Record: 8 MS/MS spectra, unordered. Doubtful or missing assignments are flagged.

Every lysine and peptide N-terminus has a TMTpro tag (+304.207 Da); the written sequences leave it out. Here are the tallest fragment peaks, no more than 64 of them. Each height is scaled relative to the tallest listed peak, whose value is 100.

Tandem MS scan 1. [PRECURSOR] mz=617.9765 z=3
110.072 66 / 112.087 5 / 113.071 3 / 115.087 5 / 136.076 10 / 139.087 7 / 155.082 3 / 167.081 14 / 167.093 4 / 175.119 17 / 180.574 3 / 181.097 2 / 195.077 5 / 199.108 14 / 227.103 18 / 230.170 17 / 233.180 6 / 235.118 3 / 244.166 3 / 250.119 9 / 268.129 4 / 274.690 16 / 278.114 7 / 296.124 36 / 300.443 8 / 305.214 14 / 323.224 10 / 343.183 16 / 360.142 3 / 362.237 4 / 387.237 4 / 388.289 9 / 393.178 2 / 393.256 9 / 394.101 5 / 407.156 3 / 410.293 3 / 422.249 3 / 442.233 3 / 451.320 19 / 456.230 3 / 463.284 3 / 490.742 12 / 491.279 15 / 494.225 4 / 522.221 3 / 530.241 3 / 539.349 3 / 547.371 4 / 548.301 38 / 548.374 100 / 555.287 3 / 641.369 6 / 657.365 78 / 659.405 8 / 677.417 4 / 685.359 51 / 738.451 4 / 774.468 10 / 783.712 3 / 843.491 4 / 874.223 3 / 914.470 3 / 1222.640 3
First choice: GEGHPES[+79.9663]PEPK
Confidence: 99%
Error: +0.9 ppm | Cleavages seen: 9 of 10 | Neutral mass: 1850.908 Da
Matched peaks: 548.374: y(2)+; 657.365: a(4)+; 110.072: Imm-H; 685.359: b(4)+; 548.301: b(3)+; 451.320: y(1)+; 227.103: int PE; 274.690: y(2)++; 343.183: b(4)++; 491.279: b(2)+; 305.214: whole tag; 199.108: int PE-CO; 490.742: b(7)-H3PO4++; 774.468: y(4)+; 659.405: y(3)-H2O+; 394.101: int PES[+79.9663]; 362.237: b(1)+; 843.491: y(5)-H3PO4+; 677.417: y(3)+; 456.230: b(6)++; 463.284: a(2)+; 422.249: y(5)-H3PO4++; 235.118: int HP

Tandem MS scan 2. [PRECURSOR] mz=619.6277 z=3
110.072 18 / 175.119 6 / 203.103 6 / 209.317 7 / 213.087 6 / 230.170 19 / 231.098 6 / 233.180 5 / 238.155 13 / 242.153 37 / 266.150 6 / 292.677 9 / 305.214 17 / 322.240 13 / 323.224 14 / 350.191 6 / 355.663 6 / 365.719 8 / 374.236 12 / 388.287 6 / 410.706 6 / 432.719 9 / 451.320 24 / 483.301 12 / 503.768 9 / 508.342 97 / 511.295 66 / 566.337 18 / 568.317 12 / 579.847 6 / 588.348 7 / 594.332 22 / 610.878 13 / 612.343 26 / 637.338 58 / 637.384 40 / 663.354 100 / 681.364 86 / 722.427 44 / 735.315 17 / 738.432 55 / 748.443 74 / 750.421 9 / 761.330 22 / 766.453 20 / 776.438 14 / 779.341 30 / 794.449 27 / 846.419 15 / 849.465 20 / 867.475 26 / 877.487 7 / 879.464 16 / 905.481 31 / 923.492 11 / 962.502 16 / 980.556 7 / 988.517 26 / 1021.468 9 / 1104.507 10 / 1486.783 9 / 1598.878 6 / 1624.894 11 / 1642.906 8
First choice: SHT[+79.9663]S[+79.9663]IQ[+0.9840]TEGK
Confidence: 75%
Not ruled out: none of these, probability 25%
Neutral mass: 1855.861 Da
Matched peaks: 508.342: y(2)+; 511.295: b(2)-H2O+; 738.432: y(4)+; 637.384: y(3)+; 779.341: b(4)-H3PO4+; 867.475: y(5)+; 612.343: b(3)-H3PO4+; 451.320: y(1)+; 849.465: y(5)-H2O+; 110.072: Imm-H; 305.214: whole tag; 1021.468: b(6)-H3PO4+; 980.556: y(6)+; 355.663: b(3)++

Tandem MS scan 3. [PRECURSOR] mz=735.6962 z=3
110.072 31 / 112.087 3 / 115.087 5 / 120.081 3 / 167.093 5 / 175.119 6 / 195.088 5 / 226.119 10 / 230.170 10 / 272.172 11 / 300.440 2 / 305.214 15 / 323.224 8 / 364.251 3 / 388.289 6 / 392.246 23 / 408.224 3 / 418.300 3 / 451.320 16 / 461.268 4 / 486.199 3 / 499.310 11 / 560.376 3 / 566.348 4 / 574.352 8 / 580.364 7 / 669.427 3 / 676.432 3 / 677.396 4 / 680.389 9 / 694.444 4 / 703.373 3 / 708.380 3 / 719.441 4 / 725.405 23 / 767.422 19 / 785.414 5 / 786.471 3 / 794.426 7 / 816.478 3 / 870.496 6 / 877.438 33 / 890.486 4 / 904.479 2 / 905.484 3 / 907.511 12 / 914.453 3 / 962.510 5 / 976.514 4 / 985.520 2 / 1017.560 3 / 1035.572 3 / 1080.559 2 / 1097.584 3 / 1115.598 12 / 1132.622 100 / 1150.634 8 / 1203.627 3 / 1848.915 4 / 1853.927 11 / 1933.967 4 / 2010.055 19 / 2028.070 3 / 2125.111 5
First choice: SS[+79.9663]LLEEAEGHSNDK with an M+1 precursor
Confidence: 98%
Cleavages seen: 8 of 13 | Neutral mass: 2204.067 Da (M+1 peak)
Matched peaks: 110.072: Imm-H; 392.246: b(1)+; 767.422: y(4)+; 451.320: y(1)+; 305.214: whole tag; 680.389: y(3)+; 574.352: b(3)-H3PO4+; 785.414: b(4)+; 566.348: y(2)+; 461.268: b(2)-H3PO4+; 914.453: b(5)+; 364.251: a(1)+; 816.478: b(5)-H3PO4+; 905.484: y(5)+ isotope; 904.479: y(5)+

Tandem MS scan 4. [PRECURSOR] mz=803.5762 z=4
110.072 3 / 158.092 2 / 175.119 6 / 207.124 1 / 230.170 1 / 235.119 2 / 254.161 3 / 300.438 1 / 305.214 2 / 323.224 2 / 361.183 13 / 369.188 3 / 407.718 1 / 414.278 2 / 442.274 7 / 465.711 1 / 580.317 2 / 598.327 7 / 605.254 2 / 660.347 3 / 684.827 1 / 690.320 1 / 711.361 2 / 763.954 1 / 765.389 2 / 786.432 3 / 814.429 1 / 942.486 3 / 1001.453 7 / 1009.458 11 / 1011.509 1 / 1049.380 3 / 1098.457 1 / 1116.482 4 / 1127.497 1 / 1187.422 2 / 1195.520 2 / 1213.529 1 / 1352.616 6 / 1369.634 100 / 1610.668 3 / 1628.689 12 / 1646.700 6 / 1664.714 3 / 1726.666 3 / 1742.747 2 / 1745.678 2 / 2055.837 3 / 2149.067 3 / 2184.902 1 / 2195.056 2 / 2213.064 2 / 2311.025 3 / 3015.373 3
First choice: HSS[+79.9663]PHQS[+79.9663]EDEEDPRN[+0.9840]GPLEEDGER
Confidence: 90%
Error: +0.6 ppm | Cleavages seen: 9 of 23 | Neutral mass: 3210.276 Da
Matched peaks: 1369.634: y(12)+; 361.183: y(3)+; 1001.453: y(9)+; 442.274: b(1)+; 598.327: b(3)-H3PO4+; 175.119: y(1)+; 1352.616: y(12)-NH3+; 1116.482: y(10)+; 369.188: int DPR; 110.072: Imm-H; 2055.837: y(18)-H3PO4+; 254.161: int PR; 605.254: y(5)+; 305.214: whole tag; 414.278: a(1)+; 235.119: int PH; 158.092: y(1)-NH3+; 1742.747: y(15)+; 465.711: b(5)++; 207.124: int PH-CO; 1127.497: b(7)-H3PO4+

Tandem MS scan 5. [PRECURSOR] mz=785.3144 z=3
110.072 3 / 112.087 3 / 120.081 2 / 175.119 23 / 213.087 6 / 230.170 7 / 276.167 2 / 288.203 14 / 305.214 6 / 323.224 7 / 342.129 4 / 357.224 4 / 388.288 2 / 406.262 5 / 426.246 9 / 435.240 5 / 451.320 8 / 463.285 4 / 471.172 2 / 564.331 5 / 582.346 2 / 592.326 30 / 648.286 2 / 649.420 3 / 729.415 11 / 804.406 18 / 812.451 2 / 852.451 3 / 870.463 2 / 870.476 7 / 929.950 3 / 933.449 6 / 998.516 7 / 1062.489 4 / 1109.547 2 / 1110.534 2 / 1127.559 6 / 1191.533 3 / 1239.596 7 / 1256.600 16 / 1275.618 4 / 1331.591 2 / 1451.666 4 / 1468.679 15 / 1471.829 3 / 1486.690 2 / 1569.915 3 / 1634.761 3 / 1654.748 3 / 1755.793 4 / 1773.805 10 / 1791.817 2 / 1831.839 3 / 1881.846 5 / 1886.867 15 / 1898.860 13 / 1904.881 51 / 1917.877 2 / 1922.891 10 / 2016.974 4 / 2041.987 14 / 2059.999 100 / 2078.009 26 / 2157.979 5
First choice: TGEPDEEEGT[+79.9663]FRS[+79.9663]S[+79.9663]IR
Confidence: 95%
Error: -1.0 ppm | Cleavages seen: 9 of 15 | Neutral mass: 2352.921 Da
Matched peaks: 592.326: b(3)+; 175.119: y(1)+; 804.406: b(5)+; 288.203: y(2)+; 933.449: b(6)+; 305.214: whole tag; 406.262: b(1)+; 564.331: a(3)+; 342.129: int EPD; 1062.489: b(7)+; 357.224: y(3)-H3PO4+; 463.285: b(2)+; 112.087: Imm-R-NH3; 1191.533: b(8)+; 1634.761: b(12)-H3PO4+; 120.081: Imm-F; 1331.591: b(10)-H3PO4+; 471.172: int FRS[+79.9663]

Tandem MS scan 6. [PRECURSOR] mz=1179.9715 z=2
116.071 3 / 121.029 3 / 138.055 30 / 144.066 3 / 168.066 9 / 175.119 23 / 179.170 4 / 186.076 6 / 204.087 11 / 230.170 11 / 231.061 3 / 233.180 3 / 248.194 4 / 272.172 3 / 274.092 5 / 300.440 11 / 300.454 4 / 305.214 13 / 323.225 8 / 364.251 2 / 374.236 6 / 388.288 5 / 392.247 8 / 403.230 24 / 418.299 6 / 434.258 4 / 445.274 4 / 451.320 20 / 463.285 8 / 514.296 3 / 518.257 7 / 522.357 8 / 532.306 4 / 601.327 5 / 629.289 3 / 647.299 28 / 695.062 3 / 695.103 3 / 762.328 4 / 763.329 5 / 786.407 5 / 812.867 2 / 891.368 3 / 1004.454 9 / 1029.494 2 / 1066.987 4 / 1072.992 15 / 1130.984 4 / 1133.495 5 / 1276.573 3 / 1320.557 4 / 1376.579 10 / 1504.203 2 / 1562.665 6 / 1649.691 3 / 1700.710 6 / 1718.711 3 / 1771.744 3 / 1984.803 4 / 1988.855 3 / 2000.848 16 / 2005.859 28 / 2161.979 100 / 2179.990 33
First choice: SAS[+79.9663]S[+79.9663]GQGGEELEDEDVER with an M+1 precursor
Confidence: 95%
Cleavages seen: 11 of 17 | Neutral mass: 2357.928 Da (M+1 peak)
Matched peaks: 647.299: y(5)+; 403.230: y(3)+; 175.119: y(1)+; 305.214: whole tag; 1376.579: y(12)+; 1004.454: y(8)+; 392.247: b(1)+; 463.285: b(2)+; 518.257: y(4)+; 763.329: y(6)+ isotope; 1133.495: y(9)+; 445.274: b(2)-H2O+; 532.306: b(3)-H3PO4+; 762.328: y(6)+; 629.289: y(5)-H2O+; 891.368: y(7)+; 364.251: a(1)+

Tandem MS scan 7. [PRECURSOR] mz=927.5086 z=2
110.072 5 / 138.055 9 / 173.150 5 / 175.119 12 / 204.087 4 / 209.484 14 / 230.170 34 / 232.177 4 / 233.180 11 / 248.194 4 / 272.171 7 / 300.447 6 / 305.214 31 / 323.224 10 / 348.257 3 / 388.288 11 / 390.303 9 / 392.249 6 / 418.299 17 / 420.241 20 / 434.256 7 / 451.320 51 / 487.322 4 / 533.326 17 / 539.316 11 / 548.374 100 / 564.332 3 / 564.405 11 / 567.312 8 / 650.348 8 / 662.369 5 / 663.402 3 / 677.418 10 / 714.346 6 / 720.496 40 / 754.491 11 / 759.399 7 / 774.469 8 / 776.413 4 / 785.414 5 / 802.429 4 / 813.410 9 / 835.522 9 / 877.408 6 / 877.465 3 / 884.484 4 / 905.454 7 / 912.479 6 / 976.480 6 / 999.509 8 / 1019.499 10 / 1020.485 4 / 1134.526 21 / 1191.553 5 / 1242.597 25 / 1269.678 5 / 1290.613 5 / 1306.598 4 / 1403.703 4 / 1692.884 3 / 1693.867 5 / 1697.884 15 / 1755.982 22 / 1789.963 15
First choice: IDENENN[+0.9840]GVLK
Confidence: 99%
Error: -0.1 ppm | Cleavages seen: 10 of 10 | Neutral mass: 1853.003 Da
Matched peaks: 451.320: y(1)+; 720.496: y(4)+; 305.214: whole tag; 1134.526: b(7)+; 533.326: b(2)+; 418.299: b(1)+; 564.405: y(2)+; 1019.499: b(6)+; 390.303: a(1)+; 835.522: y(5)+; 905.454: b(5)+; 662.369: b(3)+; 1191.553: b(8)+; 1290.613: b(9)+; 1403.703: b(10)+; 776.413: b(4)+; 877.465: a(5)+

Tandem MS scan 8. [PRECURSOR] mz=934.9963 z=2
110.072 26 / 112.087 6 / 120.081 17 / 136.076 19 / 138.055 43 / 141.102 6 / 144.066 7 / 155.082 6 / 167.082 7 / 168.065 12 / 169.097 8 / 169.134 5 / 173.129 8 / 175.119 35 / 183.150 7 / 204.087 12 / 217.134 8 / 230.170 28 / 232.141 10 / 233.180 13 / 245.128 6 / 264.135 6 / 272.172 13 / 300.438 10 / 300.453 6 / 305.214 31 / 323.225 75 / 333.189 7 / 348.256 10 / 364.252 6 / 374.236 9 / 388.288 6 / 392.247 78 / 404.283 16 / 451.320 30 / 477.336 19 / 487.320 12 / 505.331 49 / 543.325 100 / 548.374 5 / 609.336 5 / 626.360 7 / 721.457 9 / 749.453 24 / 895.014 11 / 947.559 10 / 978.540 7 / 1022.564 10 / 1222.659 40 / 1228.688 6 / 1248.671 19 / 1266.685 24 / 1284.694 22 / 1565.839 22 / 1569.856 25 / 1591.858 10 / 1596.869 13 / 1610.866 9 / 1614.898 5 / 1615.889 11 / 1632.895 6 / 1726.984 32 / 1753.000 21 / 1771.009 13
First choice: SIPFPTPTT[+79.9663]PLTGR
Confidence: 95%
Error: +0.6 ppm | Cleavages seen: 8 of 13 | Neutral mass: 1867.978 Da
Matched peaks: 543.325: y(5)+; 392.247: b(1)+; 505.331: b(2)+; 175.119: y(1)+; 305.214: whole tag; 1266.685: y(12)-H3PO4+; 749.453: b(4)+; 477.336: a(2)+; 120.081: Imm-F; 487.320: b(2)-H2O+; 1022.564: y(10)-H3PO4+; 947.559: b(6)+; 232.141: y(2)+; 721.457: a(4)+; 626.360: y(6)-H3PO4+; 333.189: y(3)+; 112.087: Imm-R-NH3; 1228.688: b(9)-H3PO4+; 364.252: a(1)+

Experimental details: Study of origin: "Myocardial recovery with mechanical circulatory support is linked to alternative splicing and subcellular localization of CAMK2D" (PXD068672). Sample organism: Homo sapiens. Enzymatic digestion was performed using trypsin. Instrument for these spectra: Q Exactive HF-X. The peak lists were processed by MaxQuant, which moves fragments of known charge to their 1+ m/z.